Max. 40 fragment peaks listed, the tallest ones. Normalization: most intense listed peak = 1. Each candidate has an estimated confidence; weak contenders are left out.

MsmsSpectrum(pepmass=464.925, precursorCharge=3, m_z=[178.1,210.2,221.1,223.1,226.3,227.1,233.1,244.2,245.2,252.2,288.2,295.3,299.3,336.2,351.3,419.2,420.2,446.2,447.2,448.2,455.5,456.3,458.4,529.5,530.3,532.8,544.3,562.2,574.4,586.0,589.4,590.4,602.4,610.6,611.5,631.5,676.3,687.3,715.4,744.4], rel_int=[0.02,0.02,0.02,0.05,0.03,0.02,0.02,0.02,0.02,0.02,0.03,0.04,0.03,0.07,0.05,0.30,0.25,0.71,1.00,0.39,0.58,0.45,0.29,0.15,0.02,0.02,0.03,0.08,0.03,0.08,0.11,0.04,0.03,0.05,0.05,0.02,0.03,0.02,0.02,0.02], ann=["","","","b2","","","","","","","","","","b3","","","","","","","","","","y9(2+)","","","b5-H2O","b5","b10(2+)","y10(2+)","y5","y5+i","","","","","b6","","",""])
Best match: [+27.9949]-GHLPENKPFVVK
Certainty: 40%
Precursor neutral mass: 1391.753 Da

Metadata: The sample material stems from Arabidopsis thaliana. enzyme=trypsin. Spectra from LTQ Orbitrap Velos. Expect fragment mass errors of up to 0.5 m/z.